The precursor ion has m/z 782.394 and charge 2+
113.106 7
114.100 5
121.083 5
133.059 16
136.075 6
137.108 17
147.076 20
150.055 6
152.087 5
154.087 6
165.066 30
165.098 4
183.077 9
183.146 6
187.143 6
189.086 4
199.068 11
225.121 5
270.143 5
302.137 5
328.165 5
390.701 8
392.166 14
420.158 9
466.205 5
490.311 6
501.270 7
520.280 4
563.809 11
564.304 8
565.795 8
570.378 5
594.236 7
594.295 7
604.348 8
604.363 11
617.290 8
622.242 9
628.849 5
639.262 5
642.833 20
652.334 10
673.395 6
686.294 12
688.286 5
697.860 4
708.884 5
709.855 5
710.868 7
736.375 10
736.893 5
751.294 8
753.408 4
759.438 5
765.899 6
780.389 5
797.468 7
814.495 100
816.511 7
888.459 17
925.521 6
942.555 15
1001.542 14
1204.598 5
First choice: (ac)-M(ox)M(ox)VWQPINNK(tmt) (uncertain, 55%); else (ac)-MM(ox)VW(ox)QPINNK(tmt) (outside chance, 20%); else (ac)-M(ox)MVW(ox)QPINNK(tmt) (outside chance, 15%)
The peaks do not settle the modification site.
Source protein: Ribulose bisphosphate carboxylase small subunit, chloroplastic (RBCS, A0A699ZSV4); Position in protein: 47-56; Precursor neutral mass: 1562.773 Da
Identified fragments for the leading candidate:
490.311	y2
594.236	a4
604.363	y3
622.242	b4
686.294	b5-CH4SO
797.468	y5-NH3
814.495	y5
925.521	y6-NH3
942.555	y6

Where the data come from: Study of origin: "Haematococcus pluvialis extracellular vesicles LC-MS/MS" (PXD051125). Sample conditions: organism: Haematococcus pluvialis; material: extracellular vesicles from culture medium; treatment: high light (350 µmol/m2/s) and sodium acetate (45 mM) stress; extract: exosome protein extraction kit, tryptic peptides; method: TMT labelling, HPLC fractionation, LC-MS/MS. The proteins had been digested by trypsin.